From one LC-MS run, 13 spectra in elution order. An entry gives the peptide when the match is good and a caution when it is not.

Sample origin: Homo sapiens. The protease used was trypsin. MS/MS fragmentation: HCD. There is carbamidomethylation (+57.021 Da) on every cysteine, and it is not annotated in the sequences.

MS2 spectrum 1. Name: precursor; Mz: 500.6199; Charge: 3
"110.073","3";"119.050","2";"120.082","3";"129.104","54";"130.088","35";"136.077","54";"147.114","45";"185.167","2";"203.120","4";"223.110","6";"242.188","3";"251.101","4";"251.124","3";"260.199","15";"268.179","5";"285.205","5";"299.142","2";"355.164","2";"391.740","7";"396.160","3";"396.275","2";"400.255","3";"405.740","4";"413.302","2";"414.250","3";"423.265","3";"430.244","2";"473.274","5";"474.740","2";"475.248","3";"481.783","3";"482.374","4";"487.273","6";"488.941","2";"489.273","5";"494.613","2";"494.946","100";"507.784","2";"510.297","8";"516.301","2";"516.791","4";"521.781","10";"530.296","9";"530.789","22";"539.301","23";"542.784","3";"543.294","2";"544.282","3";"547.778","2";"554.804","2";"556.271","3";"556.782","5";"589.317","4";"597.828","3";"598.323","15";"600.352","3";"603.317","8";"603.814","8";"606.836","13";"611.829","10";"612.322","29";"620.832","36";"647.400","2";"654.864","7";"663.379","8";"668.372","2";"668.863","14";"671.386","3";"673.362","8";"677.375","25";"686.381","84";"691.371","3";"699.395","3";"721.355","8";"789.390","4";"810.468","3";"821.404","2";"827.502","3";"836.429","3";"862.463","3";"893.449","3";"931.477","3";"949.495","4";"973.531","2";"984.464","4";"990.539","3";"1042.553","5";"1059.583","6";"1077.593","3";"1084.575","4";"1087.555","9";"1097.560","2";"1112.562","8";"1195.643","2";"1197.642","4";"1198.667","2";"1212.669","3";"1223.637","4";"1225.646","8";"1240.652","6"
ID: KKRPPGYYSYLK, high
Assigned peaks: [(129.104, "b2^2+"), (130.088, "y1-17"), (136.077, "imm Y"), (147.114, "y1"), (242.188, "y2-18"), (260.199, "y2"), (285.205, "internal-KR"), (396.275, "b3-17"), (405.740, "b7-17^2+"), (413.302, "b3"), (414.250, "b7^2+"), (423.265, "y3"), (487.273, "b8-17^2+"), (494.613, "parent-18^3+"), (494.946, "parent-17^3+"), (510.297, "y4"), (530.296, "b9-18^2+"), (530.789, "b9-17^2+"), (539.301, "b9^2+"), (544.282, "y9^2+"), (611.829, "b10-18^2+"), (612.322, "b10-17^2+"), (620.832, "b10^2+"), (647.400, "b6-17"), (668.372, "b11-18^2+"), (668.863, "b11-17^2+"), (673.362, "y5"), (677.375, "b11^2+"), (686.381, "y11^2+"), (810.468, "b7-17"), (827.502, "b7"), (836.429, "y6"), (893.449, "y7"), (973.531, "b8-17"), (1059.583, "b9-18"), (1077.593, "b9"), (1087.555, "y9"), (1212.669, "a10"), (1223.637, "b10-17"), (1225.646, "y10-18"), (1240.652, "b10")]

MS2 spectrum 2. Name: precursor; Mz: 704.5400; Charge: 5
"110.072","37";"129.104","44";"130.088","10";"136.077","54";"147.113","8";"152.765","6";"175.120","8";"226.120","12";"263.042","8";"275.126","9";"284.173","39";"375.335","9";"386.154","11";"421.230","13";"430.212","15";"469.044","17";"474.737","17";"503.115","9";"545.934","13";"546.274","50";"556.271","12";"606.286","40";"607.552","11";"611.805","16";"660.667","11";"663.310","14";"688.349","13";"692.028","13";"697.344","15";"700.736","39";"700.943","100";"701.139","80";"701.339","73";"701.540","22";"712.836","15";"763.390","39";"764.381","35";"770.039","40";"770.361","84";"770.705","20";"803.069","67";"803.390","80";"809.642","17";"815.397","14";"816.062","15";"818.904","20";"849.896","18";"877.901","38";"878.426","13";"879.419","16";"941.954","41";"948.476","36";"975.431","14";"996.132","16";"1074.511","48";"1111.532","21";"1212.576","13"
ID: FYGRNSSYVHGGVDASGKPQEAVYGQNDIHHK via the M+1 peak, medium / FYGRNSSYVHGGVDASGKPQ(deam)EAVYGQNDIHHK, very low
Deamidation and a 13C precursor both add about 1 Da.
Assigned peaks (first sequence): [(110.072, "imm H"), (129.104, "y1-18"), (130.088, "y1-17"), (136.077, "imm Y"), (147.113, "y1"), (226.120, "internal-PQ"), (275.126, "internal-HH"), (284.173, "y2"), (421.230, "y3"), (474.737, "y8^2+"), (545.934, "y14^3+"), (546.274, "y14^3+ M+1"), (556.271, "y9^2+"), (606.286, "b10^2+"), (663.310, "b12^2+"), (700.736, "parent-18^5+"), (700.943, "parent-17^5+"), (701.139, "parent-17^5+ M+1"), (701.339, "parent-17^5+ M+2"), (701.540, "parent-17^5+ M+3"), (712.836, "b13^2+"), (763.390, "y6"), (770.039, "b22^3+"), (770.361, "b14^2+"), (815.397, "y23^3+"), (877.901, "b17^2+"), (941.954, "b18^2+"), (948.476, "y8"), (975.431, "b8"), (1074.511, "b9"), (1111.532, "y9")]

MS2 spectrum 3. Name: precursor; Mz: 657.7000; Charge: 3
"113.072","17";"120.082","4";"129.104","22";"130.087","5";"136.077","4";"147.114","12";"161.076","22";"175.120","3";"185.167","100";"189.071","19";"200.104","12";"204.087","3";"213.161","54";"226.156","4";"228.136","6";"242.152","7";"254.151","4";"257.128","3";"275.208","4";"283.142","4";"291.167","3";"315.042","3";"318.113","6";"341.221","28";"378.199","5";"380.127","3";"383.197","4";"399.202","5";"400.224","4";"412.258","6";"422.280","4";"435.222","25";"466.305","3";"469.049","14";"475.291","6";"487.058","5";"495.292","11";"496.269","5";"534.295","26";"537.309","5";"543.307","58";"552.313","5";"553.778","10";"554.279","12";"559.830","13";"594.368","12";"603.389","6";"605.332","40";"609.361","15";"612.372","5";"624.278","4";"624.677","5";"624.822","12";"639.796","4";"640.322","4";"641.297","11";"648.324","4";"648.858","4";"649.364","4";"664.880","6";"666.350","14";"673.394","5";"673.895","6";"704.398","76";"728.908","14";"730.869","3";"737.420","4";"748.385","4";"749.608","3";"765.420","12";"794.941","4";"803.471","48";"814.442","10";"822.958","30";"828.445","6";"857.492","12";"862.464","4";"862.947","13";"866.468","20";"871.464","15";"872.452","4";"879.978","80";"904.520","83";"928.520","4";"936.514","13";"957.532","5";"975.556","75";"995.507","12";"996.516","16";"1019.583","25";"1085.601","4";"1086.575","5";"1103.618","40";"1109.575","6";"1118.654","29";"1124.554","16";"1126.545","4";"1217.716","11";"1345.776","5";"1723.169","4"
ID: VLNGNQQVVDTSLKQTVK, fairly high
Assigned peaks: [(129.104, "y1-18"), (130.087, "y1-17"), (147.114, "y1"), (185.167, "a2"), (213.161, "b2"), (399.202, "internal-LNGN"), (475.291, "y4"), (559.830, "y10^2+"), (603.389, "y5"), (609.361, "y11^2+"), (664.880, "y12-17^2+"), (673.394, "y12^2+"), (673.895, "y12^2+ M+1"), (728.908, "y13-17^2+"), (737.420, "y13^2+"), (814.442, "y15-17^2+"), (822.958, "y15^2+"), (871.464, "y16-17^2+"), (879.978, "y16^2+"), (936.514, "y17^2+"), (1019.583, "y9"), (1118.654, "y10"), (1217.716, "y11"), (1345.776, "y12")]

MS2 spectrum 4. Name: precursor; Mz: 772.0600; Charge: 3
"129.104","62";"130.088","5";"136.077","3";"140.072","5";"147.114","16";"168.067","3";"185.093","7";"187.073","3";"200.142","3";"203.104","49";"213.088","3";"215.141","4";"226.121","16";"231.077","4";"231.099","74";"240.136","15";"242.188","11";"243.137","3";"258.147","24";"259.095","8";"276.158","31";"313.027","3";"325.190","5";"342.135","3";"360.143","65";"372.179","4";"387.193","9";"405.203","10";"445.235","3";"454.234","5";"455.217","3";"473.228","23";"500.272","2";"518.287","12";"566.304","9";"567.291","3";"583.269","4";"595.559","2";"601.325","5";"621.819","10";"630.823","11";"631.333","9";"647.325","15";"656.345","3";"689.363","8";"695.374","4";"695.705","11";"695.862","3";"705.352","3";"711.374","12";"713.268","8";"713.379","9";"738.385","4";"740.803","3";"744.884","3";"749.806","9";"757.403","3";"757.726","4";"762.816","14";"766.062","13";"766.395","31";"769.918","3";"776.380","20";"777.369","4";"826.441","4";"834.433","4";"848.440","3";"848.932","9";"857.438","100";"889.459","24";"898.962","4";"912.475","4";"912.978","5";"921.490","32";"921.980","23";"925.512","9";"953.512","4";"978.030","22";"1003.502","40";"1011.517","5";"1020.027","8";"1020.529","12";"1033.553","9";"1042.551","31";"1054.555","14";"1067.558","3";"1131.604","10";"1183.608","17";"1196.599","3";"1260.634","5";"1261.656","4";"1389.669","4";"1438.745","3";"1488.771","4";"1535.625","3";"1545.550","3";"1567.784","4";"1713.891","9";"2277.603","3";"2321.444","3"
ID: TEELKPQVEEKNLEELEEK, fairly high
Assigned peaks: [(129.104, "y1-18"), (130.088, "y1-17"), (147.114, "y1"), (203.104, "y3^2+"), (213.088, "b2-18"), (215.141, "internal-EL-28"), (226.121, "internal-PQ"), (231.099, "b2"), (242.188, "internal-LK"), (243.137, "internal-EL"), (258.147, "y2-18"), (259.095, "internal-EE"), (276.158, "y2"), (325.190, "internal-PQV"), (342.135, "b3-18"), (360.143, "b3"), (372.179, "internal-EEL"), (387.193, "y3-18"), (405.203, "y3"), (445.235, "y7^2+"), (454.234, "internal-PQVE"), (455.217, "b4-18"), (473.228, "b4"), (500.272, "y4-18"), (518.287, "y4"), (566.304, "y9^2+"), (601.325, "b5"), (621.819, "y10-18^2+"), (630.823, "y10^2+"), (647.325, "y5"), (656.345, "b11^2+"), (695.374, "y17^3+"), (711.374, "internal-PQVEEK"), (713.379, "b12^2+"), (738.385, "y18^3+"), (744.884, "y12^2+"), (766.062, "parent-18^3+"), (766.395, "parent-17^3+"), (769.918, "b13^2+"), (776.380, "y6"), (826.441, "b7"), (834.433, "b14^2+"), (848.440, "y14-18^2+"), (848.932, "y14-17^2+"), (857.438, "y14^2+"), (889.459, "y7"), (898.962, "b15^2+"), (912.475, "y15-18^2+"), (912.978, "y15-17^2+"), (921.490, "y15^2+"), (925.512, "b8"), (978.030, "y16^2+"), (1003.502, "y8"), (1011.517, "b17-17^2+"), (1020.027, "b17^2+"), (1020.529, "b17^2+ M+1"), (1033.553, "y17-18^2+"), (1042.551, "y17^2+"), (1054.555, "b9"), (1131.604, "y9"), (1183.608, "b10"), (1260.634, "y10"), (1389.669, "y11"), (1488.771, "y12"), (1713.891, "y14")]

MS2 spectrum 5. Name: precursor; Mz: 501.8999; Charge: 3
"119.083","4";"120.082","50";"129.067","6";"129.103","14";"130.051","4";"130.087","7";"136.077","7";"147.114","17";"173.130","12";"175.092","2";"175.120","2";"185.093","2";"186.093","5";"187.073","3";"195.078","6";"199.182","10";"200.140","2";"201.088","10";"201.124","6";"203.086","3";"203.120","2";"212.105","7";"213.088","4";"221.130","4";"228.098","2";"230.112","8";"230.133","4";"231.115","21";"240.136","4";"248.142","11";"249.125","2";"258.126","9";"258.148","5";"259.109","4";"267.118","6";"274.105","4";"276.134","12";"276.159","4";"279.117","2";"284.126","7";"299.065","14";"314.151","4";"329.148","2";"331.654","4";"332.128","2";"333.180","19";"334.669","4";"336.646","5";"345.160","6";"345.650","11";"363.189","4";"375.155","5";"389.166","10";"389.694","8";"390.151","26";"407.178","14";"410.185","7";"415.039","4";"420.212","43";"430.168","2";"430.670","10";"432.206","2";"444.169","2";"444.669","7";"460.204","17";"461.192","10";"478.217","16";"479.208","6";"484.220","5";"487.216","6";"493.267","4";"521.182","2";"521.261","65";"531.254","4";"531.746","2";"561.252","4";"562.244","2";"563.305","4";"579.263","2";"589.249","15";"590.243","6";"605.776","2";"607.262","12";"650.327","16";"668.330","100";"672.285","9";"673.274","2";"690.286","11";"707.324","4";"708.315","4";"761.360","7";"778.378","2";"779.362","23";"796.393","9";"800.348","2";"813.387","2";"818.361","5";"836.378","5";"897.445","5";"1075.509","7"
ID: QFMAETQFTSGEK, high
Assigned peaks: [(120.082, "imm F"), (129.103, "y1-18"), (130.087, "y1-17"), (147.114, "y1"), (175.092, "internal-MA-28"), (187.073, "internal-GE"), (201.088, "internal-AE"), (203.086, "internal-MA"), (221.130, "internal-FT-28"), (231.115, "internal-FT-18"), (248.142, "a2"), (249.125, "internal-FT"), (258.126, "b2-18"), (258.148, "y2-18"), (259.109, "b2-17"), (274.105, "internal-SGE"), (276.134, "b2"), (276.159, "y2"), (279.117, "internal-FM"), (332.128, "internal-MAE"), (333.180, "y3"), (334.669, "y6^2+"), (375.155, "internal-TSGE"), (389.166, "b3-18"), (389.694, "y7-18^2+"), (390.151, "b3-17"), (407.178, "b3"), (420.212, "y4"), (460.204, "b4-18"), (461.192, "b4-17"), (478.217, "b4"), (521.261, "y5"), (579.263, "a5"), (589.249, "b5-18"), (605.776, "y11-18^2+"), (607.262, "b5"), (650.327, "y6-18"), (668.330, "y6"), (708.315, "b6"), (778.378, "y7-18"), (779.362, "y7-17"), (796.393, "y7"), (818.361, "b7-18"), (897.445, "y8")]

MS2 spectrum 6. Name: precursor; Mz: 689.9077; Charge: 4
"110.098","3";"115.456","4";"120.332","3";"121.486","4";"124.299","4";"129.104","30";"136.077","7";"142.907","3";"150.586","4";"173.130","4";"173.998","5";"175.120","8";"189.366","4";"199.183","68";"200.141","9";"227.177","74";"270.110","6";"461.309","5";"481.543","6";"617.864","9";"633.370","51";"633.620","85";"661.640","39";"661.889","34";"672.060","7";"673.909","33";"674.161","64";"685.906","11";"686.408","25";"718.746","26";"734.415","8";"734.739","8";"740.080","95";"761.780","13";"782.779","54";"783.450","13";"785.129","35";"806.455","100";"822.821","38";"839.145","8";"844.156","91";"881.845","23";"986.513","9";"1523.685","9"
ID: ILIAKPIM(ox)FRGEVRLNVEEKKTR, fairly high
Assigned peaks: [(175.120, "y1"), (199.183, "a2"), (200.141, "internal-AK"), (227.177, "b2"), (633.370, "y21^4+"), (633.620, "y21^4+ M+1"), (661.640, "y22^4+"), (661.889, "y22^4+ M+1"), (673.909, "parent-64^4+"), (674.161, "parent-64^4+ M+1"), (686.408, "y11^2+"), (734.415, "b13-17^2+"), (740.080, "y18^3+"), (782.779, "y19^3+"), (785.129, "b20^3+"), (806.455, "y20^3+"), (844.156, "y21^3+"), (881.845, "y22^3+"), (986.513, "y8-17")]

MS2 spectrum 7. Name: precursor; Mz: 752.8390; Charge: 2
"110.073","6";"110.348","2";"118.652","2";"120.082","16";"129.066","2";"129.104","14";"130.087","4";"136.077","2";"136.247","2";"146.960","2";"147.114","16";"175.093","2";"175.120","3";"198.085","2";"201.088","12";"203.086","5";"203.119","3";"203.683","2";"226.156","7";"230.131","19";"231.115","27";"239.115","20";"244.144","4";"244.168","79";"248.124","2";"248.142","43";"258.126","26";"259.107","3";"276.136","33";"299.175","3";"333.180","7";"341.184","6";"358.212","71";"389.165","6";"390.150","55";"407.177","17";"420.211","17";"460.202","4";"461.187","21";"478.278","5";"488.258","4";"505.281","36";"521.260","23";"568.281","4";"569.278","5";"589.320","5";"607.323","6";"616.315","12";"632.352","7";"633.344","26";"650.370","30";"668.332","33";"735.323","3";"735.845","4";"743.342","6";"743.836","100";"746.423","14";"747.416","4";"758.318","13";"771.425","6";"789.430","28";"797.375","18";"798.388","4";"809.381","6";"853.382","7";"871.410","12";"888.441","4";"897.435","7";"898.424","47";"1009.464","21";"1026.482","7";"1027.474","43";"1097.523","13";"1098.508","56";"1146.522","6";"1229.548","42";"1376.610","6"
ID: QFMAETQ(deam)FTSGEK, high
Assigned peaks: [(120.082, "imm F"), (129.104, "y1-18"), (130.087, "y1-17"), (147.114, "y1"), (175.093, "internal-MA-28"), (201.088, "internal-AE"), (203.086, "internal-MA"), (248.142, "a2"), (258.126, "b2-18"), (259.107, "b2-17"), (276.136, "b2"), (333.180, "y3"), (389.165, "b3-18"), (390.150, "b3-17"), (407.177, "b3"), (420.211, "y4"), (460.202, "b4-18"), (461.187, "b4-17"), (521.260, "y5"), (668.332, "y6"), (743.836, "parent-18^2+"), (797.375, "y7"), (898.424, "y8"), (1009.464, "y9-18"), (1027.474, "y9"), (1098.508, "y10"), (1229.548, "y11"), (1376.610, "y12")]

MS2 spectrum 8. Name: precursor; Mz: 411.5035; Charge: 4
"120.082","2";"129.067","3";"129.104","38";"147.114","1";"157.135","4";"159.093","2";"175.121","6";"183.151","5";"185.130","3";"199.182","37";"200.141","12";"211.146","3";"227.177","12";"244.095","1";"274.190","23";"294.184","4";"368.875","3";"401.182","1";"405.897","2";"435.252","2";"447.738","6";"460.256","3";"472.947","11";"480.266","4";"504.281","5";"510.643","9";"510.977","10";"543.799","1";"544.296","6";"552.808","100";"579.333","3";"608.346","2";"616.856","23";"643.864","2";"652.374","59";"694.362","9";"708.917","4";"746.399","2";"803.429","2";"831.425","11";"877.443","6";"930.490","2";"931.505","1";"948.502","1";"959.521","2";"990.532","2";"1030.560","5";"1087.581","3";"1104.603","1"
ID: ILIAKPIMFRGEVR, high
Assigned peaks: [(120.082, "imm F"), (157.135, "internal-IA-28"), (175.121, "y1"), (183.151, "internal-PI-28"), (185.130, "internal-IA"), (199.182, "a2"), (200.141, "internal-AK"), (211.146, "internal-PI"), (227.177, "b2"), (274.190, "y2"), (368.875, "y9^3+"), (435.252, "y11^3+"), (447.738, "y7^2+"), (460.256, "y4"), (472.947, "y12^3+"), (504.281, "y8^2+"), (510.643, "y13^3+"), (510.977, "y13^3+ M+1"), (543.799, "y9-18^2+"), (544.296, "y9-17^2+"), (552.808, "y9^2+"), (608.346, "y10-17^2+"), (616.856, "y10^2+"), (643.864, "y11-17^2+"), (652.374, "y11^2+"), (708.917, "y12^2+"), (746.399, "y6-17"), (877.443, "y7-17"), (990.532, "y8-17"), (1087.581, "y9-17"), (1104.603, "y9")]

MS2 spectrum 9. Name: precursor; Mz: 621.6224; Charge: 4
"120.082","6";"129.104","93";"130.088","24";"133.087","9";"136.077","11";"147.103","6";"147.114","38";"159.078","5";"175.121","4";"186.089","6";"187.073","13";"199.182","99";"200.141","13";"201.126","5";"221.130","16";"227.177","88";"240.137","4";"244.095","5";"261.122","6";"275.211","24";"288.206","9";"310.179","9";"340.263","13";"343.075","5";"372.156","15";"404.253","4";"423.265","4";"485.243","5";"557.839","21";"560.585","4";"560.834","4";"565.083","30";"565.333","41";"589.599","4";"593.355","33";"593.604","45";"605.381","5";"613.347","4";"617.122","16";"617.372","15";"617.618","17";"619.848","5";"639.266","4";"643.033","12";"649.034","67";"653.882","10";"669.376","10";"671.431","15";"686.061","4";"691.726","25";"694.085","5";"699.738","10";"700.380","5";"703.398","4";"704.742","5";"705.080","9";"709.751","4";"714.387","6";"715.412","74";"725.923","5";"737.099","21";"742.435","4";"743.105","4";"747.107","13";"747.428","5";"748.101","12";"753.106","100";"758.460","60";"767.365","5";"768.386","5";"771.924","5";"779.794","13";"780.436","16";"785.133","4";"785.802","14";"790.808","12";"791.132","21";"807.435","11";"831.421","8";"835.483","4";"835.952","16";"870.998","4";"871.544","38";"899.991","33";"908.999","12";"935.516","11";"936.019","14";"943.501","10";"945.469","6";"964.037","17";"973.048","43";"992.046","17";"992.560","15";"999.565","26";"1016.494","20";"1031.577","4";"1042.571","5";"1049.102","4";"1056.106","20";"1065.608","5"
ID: ILIAKPIMFRGEVRLNVEEKK, fairly high
Assigned peaks: [(120.082, "imm F"), (129.104, "y1-18"), (130.088, "y1-17"), (147.114, "y1"), (159.078, "internal-GE-28"), (187.073, "internal-GE"), (199.182, "a2"), (200.141, "internal-AK"), (227.177, "b2"), (275.211, "y2"), (340.263, "b3"), (404.253, "y3"), (557.839, "y9^2+"), (565.083, "y19^4+"), (565.333, "y19^4+ M+1"), (593.355, "y20^4+"), (593.604, "y20^4+ M+1"), (617.122, "parent-18^4+"), (617.372, "parent-17^4+"), (617.618, "parent-17^4+ M+1"), (649.034, "y16^3+"), (691.726, "y17^3+"), (694.085, "b18^3+"), (715.412, "y18^3+"), (737.099, "b19^3+"), (753.106, "y19^3+"), (779.794, "b20^3+"), (790.808, "y20^3+"), (964.037, "y16-18^2+"), (973.048, "y16^2+")]

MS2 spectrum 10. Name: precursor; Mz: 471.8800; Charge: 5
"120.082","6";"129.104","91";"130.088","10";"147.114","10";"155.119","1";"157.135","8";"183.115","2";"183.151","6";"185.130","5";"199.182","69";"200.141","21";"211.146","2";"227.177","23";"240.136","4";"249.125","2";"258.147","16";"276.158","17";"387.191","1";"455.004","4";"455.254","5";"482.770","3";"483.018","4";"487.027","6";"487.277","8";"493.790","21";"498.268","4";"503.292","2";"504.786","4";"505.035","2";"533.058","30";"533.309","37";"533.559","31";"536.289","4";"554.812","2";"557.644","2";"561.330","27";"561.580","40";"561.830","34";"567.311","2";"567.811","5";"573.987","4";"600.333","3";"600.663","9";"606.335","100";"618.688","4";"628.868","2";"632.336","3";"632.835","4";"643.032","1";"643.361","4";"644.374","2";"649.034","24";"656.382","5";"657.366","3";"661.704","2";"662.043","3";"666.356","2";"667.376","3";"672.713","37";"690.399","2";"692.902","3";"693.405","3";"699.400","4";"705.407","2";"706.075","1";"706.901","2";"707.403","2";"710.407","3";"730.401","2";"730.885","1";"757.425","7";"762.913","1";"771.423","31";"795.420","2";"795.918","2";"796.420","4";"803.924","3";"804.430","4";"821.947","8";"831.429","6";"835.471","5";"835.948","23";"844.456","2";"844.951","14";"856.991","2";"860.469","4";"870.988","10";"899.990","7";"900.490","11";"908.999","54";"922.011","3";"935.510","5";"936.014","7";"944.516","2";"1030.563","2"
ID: ILIAKPIMFRGEVRLNVEEK, fairly high
Assigned peaks: [(120.082, "imm F"), (129.104, "y1-18"), (130.088, "y1-17"), (147.114, "y1"), (157.135, "internal-IA-28"), (183.151, "internal-PI-28"), (185.130, "internal-IA"), (199.182, "a2"), (200.141, "internal-AK"), (211.146, "internal-PI"), (227.177, "b2"), (258.147, "y2-18"), (276.158, "y2"), (387.191, "y3-18"), (493.790, "y8^2+"), (536.289, "y13^3+"), (573.987, "y14^3+"), (606.335, "y15^3+"), (649.034, "y16^3+"), (672.713, "y17^3+"), (710.407, "y18^3+"), (795.420, "y13-17^2+"), (795.918, "y13-17^2+ M+1"), (796.420, "y13-17^2+ M+2"), (803.924, "y13^2+"), (804.430, "y13^2+ M+1"), (860.469, "y14^2+"), (899.990, "y15-18^2+"), (900.490, "y15-17^2+"), (908.999, "y15^2+")]

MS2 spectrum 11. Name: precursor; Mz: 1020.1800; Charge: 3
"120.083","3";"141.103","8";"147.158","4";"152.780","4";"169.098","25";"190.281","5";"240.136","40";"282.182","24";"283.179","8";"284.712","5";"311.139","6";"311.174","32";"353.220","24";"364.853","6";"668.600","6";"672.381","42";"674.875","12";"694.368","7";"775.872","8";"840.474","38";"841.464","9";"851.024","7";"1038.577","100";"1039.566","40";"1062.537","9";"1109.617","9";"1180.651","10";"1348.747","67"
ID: PALAPSFGSSFTFGNSAAPAAAPTPAPPSMIK, fairly high
Assigned peaks: [(120.083, "imm F"), (141.103, "a2"), (169.098, "b2"), (240.136, "internal-AAP"), (282.182, "b3"), (311.174, "internal-AAPA"), (353.220, "b4"), (672.381, "y6"), (674.875, "y14^2+"), (840.474, "y8"), (1038.577, "y10"), (1062.537, "b11"), (1109.617, "y11"), (1180.651, "y12"), (1348.747, "y14")]

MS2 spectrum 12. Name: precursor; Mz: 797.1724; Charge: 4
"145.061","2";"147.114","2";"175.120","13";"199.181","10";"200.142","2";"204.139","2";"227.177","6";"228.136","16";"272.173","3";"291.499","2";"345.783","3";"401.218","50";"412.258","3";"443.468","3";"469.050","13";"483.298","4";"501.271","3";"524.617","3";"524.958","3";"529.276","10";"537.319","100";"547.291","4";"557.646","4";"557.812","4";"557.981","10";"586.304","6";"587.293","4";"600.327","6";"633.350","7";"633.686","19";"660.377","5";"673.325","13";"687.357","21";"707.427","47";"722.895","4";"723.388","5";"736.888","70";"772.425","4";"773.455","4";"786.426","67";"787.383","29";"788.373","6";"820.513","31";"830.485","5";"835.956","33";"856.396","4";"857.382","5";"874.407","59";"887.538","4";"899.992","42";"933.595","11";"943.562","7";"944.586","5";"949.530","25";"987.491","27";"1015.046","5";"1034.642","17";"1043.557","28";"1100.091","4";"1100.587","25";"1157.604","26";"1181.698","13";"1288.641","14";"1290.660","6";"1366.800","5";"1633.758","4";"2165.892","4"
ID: IRHVDAHATLSDGVVVQVMGLLSNSGQPER, high
Assigned peaks: [(145.061, "internal-SG"), (175.120, "y1"), (199.181, "internal-LL-28"), (200.142, "internal-VQ-28"), (227.177, "internal-LL"), (228.136, "internal-VQ"), (401.218, "y3"), (501.271, "b9^2+"), (524.617, "b15^3+"), (529.276, "y4"), (557.646, "b16^3+"), (557.812, "b10^2+"), (586.304, "y5"), (600.327, "b17^3+"), (633.350, "b18^3+"), (673.325, "y6"), (687.357, "b13^2+"), (736.888, "b14^2+"), (786.426, "b15^2+"), (787.383, "y7"), (835.956, "b16^2+"), (856.396, "y8-18"), (857.382, "y8-17"), (874.407, "y8"), (899.992, "b17^2+"), (949.530, "b18^2+"), (987.491, "y9"), (1015.046, "b19^2+"), (1043.557, "b20^2+"), (1100.091, "b21^2+"), (1100.587, "y10"), (1157.604, "y11"), (1288.641, "y12")]

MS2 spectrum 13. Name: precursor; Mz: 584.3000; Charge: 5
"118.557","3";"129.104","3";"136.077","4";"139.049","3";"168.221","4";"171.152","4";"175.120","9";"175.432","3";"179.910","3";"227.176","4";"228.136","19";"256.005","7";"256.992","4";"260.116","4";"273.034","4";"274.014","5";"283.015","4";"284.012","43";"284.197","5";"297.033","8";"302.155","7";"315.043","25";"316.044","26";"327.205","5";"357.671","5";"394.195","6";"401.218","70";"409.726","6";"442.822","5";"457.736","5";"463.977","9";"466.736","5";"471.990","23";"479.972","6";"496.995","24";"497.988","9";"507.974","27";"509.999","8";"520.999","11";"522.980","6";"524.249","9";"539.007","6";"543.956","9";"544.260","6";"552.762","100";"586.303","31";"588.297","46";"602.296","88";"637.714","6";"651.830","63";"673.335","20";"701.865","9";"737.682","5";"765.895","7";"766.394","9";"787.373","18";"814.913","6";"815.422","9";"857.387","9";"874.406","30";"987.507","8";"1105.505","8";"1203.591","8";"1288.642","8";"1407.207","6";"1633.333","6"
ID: HVDAHATLSDGVVVQ(deam)VMGLLSNSGQPER, fairly high
Assigned peaks: [(175.120, "y1"), (227.176, "internal-LL"), (284.197, "internal-GLL"), (302.155, "internal-MGL"), (357.671, "b7-18^2+"), (394.195, "y7^2+"), (401.218, "y3"), (457.736, "b9-18^2+"), (466.736, "b9^2+"), (524.249, "b10^2+"), (543.956, "b16^3+"), (552.762, "b11^2+"), (586.303, "y5"), (602.296, "b12^2+"), (651.830, "b13^2+"), (673.335, "y6"), (765.895, "b15^2+"), (766.394, "b15^2+ M+1"), (787.373, "y7"), (815.422, "b16^2+"), (857.387, "y8-17"), (874.406, "y8"), (987.507, "y9"), (1203.591, "b12"), (1288.642, "y12")]